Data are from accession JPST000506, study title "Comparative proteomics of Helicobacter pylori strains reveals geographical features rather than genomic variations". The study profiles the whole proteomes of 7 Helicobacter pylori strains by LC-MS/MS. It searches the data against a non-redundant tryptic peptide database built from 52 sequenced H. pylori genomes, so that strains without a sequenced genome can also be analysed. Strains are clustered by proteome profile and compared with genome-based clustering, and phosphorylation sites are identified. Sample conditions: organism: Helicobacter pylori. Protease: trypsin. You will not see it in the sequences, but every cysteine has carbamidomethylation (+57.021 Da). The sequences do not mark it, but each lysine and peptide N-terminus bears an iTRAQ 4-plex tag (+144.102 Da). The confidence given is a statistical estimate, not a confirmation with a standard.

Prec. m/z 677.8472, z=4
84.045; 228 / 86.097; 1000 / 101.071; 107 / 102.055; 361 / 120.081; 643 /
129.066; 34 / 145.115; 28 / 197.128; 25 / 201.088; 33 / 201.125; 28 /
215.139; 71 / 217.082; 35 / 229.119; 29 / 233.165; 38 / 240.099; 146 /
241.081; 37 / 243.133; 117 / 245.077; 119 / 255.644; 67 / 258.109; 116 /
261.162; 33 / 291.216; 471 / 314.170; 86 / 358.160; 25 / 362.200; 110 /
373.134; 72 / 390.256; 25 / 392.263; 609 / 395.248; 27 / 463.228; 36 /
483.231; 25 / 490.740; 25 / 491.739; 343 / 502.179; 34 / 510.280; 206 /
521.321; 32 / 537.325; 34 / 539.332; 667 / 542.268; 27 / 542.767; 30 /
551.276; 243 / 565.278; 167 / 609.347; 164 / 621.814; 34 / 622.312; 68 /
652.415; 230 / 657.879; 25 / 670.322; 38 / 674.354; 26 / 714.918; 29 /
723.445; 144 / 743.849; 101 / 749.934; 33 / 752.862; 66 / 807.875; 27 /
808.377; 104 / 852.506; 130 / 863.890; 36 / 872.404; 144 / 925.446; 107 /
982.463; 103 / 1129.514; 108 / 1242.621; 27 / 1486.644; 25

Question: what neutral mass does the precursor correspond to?
With 1.00728 as the proton mass, (m/z − 1.00728) × 4 = 2707.360 Da.

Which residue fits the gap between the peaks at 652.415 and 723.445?
The peaks are 71.030 apart, matching alanine (A) with residue mass 71.037.

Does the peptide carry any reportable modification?
Modifications to report: none.

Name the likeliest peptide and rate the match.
{"LHDVNSDGFLDEQELEALFTK": "confident"}

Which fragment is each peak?
- 84.045: Imm-E-H2O
- 86.097: Imm-L/I
- 101.071: Imm-Q
- 102.055: Imm-E
- 120.081: Imm-F
- 201.088: internal-EA
- 201.125: internal-LD-CO
- 215.139: internal-EL-CO
- 217.082: internal-DE-CO
- 229.119: internal-LD
- 240.099: internal-EQ-H2O
- 243.133: internal-EL
- 245.077: internal-DE
- 255.644: b3 2+
- 258.109: internal-EQ
- 261.162: y3-H2O 2+
- 291.216: y1
- 314.170: internal-LEA
- 358.160: internal-LDE
- 362.200: b5 2+
- 373.134: internal-DEQ
- 392.263: y2
- 395.248: b2
- 463.228: b7 2+
- 483.231: b8-NH3 2+
- 491.739: b8 2+
- 502.179: internal-DEQE
- 510.280: b3
- 521.321: y3-H2O
- 539.332: y3
- 565.278: b9 2+
- 609.347: b4
- 621.814: b10 2+
- 652.415: y4
- 670.322: b11-H2O 2+
- 723.445: y5
- 743.849: b12 2+
- 807.875: b13 2+
- 852.506: y6
- 863.890: b14-NH3 2+
- 872.404: b14 2+
- 925.446: b7
- 982.463: b8
- 1242.621: b10

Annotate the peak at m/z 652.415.
Ion: y4. m/z: 652.415. Corresponds to the last 4 residues (LFTK), charge 1+.

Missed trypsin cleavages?
It has none.